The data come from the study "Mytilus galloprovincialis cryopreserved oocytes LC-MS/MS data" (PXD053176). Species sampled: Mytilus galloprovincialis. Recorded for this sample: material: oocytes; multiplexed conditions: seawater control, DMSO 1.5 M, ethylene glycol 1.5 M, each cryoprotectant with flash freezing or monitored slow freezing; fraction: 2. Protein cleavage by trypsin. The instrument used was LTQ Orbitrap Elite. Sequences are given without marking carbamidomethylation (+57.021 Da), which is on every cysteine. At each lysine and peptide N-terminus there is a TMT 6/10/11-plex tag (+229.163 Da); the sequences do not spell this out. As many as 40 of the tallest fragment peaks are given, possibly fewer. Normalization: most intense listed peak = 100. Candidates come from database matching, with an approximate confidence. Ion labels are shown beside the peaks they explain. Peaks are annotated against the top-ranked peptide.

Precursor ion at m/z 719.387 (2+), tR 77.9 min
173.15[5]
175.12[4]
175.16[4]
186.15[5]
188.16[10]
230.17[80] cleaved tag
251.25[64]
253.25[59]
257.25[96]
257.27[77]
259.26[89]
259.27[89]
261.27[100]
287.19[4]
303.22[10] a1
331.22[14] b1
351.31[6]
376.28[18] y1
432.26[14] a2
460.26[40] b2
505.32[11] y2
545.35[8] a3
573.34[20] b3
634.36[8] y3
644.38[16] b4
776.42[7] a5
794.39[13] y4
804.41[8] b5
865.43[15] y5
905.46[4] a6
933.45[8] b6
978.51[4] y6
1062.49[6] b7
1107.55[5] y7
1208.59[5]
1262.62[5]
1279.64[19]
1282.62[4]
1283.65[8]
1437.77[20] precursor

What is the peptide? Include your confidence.
  TELACEEK - very strong, 99%